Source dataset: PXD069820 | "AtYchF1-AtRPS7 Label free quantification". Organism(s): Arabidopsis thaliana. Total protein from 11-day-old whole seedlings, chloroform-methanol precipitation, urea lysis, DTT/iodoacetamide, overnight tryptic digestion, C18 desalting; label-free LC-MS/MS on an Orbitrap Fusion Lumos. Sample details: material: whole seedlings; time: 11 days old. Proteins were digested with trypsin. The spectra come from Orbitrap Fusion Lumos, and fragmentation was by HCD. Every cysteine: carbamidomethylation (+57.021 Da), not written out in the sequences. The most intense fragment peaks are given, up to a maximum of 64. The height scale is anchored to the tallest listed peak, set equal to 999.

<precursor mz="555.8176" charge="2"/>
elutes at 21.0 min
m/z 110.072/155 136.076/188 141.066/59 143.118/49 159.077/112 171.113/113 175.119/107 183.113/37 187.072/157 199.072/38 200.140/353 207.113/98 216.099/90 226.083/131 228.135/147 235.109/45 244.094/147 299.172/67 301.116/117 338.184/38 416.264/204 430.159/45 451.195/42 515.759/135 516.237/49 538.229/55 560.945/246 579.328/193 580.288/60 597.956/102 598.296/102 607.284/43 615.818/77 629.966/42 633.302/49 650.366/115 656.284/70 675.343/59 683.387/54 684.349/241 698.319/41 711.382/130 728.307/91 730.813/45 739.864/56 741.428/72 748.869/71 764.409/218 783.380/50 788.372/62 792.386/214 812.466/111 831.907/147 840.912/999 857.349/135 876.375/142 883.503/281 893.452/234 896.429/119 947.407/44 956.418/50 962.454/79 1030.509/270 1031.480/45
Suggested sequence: NIAASVSAHLK 90%
Molecular formula: C48H83N15O15
Monoisotopic mass: 1109.6193 Da
Share of listed intensity explained: 15%
Cleavages seen: 3 of 10
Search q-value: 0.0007
Precursor neutral mass: 1109.621 Da
Marked peaks: {"y7": 741.428, "y8 +A": 812.466, "y9 +A": 883.503, "b2 +NI": 228.135, "b3 +A": 299.172, "a2": 200.140, "imm. H": 110.072}
Likely co-fragmented peptide: IGENEPSEHSIHENAYGLAR (4+, m/z 556.52): b2 171.113, y1 175.119, y4 416.264, y5 579.328, y6 650.366, y7 764.409, y8 893.452, y9 1030.509